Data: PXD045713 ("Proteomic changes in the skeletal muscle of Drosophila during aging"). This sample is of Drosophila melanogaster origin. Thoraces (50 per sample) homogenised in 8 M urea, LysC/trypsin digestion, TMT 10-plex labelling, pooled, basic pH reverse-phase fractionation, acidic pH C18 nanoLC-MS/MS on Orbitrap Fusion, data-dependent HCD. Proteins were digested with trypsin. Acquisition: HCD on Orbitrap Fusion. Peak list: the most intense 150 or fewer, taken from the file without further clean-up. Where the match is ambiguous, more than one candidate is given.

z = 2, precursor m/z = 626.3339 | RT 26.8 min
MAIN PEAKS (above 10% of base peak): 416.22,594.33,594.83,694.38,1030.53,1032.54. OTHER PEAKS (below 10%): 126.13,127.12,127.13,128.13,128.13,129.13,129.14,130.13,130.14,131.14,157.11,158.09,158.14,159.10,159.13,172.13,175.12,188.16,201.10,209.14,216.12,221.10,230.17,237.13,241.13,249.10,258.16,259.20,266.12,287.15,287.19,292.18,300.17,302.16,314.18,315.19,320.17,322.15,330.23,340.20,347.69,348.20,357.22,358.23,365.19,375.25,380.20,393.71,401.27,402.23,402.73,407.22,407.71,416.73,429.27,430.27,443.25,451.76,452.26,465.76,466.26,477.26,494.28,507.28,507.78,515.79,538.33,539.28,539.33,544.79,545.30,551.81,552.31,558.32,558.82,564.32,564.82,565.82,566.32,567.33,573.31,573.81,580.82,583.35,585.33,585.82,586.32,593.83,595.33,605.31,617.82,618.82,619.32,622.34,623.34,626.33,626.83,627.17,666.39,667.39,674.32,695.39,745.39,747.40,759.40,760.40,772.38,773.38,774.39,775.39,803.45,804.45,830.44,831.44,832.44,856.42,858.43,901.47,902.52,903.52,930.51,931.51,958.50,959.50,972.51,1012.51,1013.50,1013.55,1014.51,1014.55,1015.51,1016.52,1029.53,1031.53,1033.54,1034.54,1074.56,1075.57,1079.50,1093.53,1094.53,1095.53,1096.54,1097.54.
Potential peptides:
#1 (tmt)-GAAHQHVM(ox)R, near certain
Modified residues: a TMT 6/10/11-plex tag on the N-terminus and oxidation on M8
Calculated monoisotopic mass: 1250.6505 Da
Mass error: +2.2 ppm
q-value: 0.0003
Protein match: GH07301p (CT9987, Q9W0J9)
Residues: 220-228
Taxon: Drosophila melanogaster
Precursor neutral mass: 1250.653 Da
Assignments:
126.13  reporter
127.12  reporter
127.13  reporter
128.13  reporter
128.13  reporter
129.13  reporter
129.14  reporter
130.13  reporter
130.14  reporter
131.14  reporter
157.11  y1-H2O+
158.09  y1-NH3+
175.12  y1+
230.17  tag ion
258.16  y2-CH4SO+
259.20  a1+
287.19  b1+
322.15  y2+
330.23  a2+
347.69  b5++
348.20  b5++ iso1
357.22  y3-CH4SO+
358.23  b2+
365.19  internal QHV
401.27  a3+
407.22  b6-H2O++
407.71  b6-NH3++
416.22  b6++
416.73  b6++ iso1
429.27  b3+
430.27  b3+ iso1
465.76  b7++
466.26  b7++ iso1
494.28  y4-CH4SO+
538.33  a4+
539.28  b8++
539.33  a4+ iso1
566.32  b4+
567.33  b4+ iso1
594.33  p-CH4SO++
594.83  p-CH4SO++ iso1
595.33  p-CH4SO++ iso2
617.82  p-NH3++
622.34  y5-CH4SO+
623.34  y5-CH4SO+ iso1
626.33  p++
626.83  p++ iso1
666.39  a5+
667.39  a5+ iso1
694.38  b5+
695.39  b5+ iso1
759.40  y6-CH4SO+
760.40  y6-CH4SO+ iso1
803.45  a6+
804.45  a6+ iso1
830.44  y7-CH4SO+
831.44  b6+
832.44  b6+ iso1
901.47  y8-CH4SO+
902.52  a7+
903.52  a7+ iso1
930.51  b7+
931.51  b7+ iso1
1013.55  b8-CH4SO+
1014.55  b8-CH4SO+ iso1